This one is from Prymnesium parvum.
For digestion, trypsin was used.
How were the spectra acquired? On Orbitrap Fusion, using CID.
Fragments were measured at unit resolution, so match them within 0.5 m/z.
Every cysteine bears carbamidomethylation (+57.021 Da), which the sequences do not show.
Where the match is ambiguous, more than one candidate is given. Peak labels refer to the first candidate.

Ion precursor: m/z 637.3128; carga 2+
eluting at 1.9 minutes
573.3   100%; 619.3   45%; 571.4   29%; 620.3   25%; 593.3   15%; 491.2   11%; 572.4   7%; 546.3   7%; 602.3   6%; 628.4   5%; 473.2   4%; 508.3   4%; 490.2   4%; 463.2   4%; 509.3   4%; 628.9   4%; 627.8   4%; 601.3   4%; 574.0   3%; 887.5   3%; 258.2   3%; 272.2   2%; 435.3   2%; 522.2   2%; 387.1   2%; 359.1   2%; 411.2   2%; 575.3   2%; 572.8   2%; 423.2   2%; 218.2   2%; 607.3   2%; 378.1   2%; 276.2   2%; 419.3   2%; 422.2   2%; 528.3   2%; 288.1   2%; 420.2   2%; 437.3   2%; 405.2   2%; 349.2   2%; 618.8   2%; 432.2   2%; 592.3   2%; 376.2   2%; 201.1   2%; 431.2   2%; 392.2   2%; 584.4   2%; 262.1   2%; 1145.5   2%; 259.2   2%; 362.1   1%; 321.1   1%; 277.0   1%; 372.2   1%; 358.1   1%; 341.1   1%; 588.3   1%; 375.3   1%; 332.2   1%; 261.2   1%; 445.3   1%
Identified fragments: 218.2 -> y2; 258.2 -> b2; 272.2 -> y3-NH3; 359.1 -> a3; 387.1 -> b3; 573.3 -> y10++; 628.4 -> precursor-H2O++; 887.5 -> y8
Assignment: KEEPKEDEAAK
P(correct): 70%